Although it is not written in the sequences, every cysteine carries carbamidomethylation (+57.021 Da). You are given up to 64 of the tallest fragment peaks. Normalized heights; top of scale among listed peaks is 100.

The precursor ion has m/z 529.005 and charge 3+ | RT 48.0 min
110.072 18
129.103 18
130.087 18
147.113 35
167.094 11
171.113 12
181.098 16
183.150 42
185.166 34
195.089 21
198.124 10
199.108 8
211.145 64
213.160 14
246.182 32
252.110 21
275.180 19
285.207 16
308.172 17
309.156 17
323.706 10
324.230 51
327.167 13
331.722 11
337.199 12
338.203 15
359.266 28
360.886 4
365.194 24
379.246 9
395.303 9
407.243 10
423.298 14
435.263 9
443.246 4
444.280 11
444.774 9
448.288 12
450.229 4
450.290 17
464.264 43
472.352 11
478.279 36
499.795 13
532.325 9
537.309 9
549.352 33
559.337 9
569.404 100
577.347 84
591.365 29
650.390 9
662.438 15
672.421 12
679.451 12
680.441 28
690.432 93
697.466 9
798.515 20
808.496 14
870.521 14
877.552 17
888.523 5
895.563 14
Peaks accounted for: 110.07 -> imm(H) | 129.10 -> y1-H2O | 130.09 -> y1-NH3 | 147.11 -> y1 | 167.09 -> internal GH-CO | 171.11 -> internal LG | 181.10 -> internal PT-H2O | 183.15 -> internal LP-CO | 185.17 -> a2 | 195.09 -> internal GH | 199.11 -> internal PT | 211.15 -> internal LP | 213.16 -> b2 | 246.18 -> y2 | 252.11 -> internal GHG | 285.21 -> y5++ | 308.17 -> internal LGH | 309.16 -> internal PTQ-H2O | 324.23 -> internal ILP | 327.17 -> internal PTQ | 359.27 -> y3 | 365.19 -> internal LGHG | 379.25 -> a4 | 407.24 -> b4 | 423.30 -> internal PIIV | 444.77 -> b9++ | 448.29 -> y8++ | 464.26 -> b5 | 472.35 -> y4 | 499.80 -> b10-H2O++ | 537.31 -> internal PTQPI | 549.35 -> a6 | 559.34 -> b6-H2O | 569.40 -> y5 | 577.35 -> b6 | 650.39 -> internal PTQPII | 662.44 -> a7 | 672.42 -> b7-H2O | 680.44 -> y6-NH3 | 690.43 -> b7 | 697.47 -> y6 | 798.52 -> y7 | 870.52 -> b9-H2O | 877.55 -> y8-H2O | 888.52 -> b9 | 895.56 -> y8
ID: VLGHGILPTQPIIVK (prob. 99%)
Modifications: none
Formula: C75H129N19O18
Theoretical neutral mass: 1583.9763 Da
Matched intensity: 83%
Bonds covered: 12 of 14
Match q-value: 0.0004
Source protein: Large ribosomal subunit protein uL15 (rpl27a, P48160)
Organism: Dictyostelium discoideum
Neutral mass: 1583.993 Da

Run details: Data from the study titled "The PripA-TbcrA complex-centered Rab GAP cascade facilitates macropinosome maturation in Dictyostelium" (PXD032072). The sample was prepared from Dictyostelium discoideum. The study identifies the PripA-TbcrA complex acting as a Rab GAP cascade during macropinosome maturation in Dictyostelium. Proteins bound to PripA-GFP were pulled down with anti-GFP beads, separated by SDS-PAGE, and each lane was cut into three slices for LC-MS/MS. The digestion used trypsin. Recorded with HCD fragmentation (instrument: Q Exactive).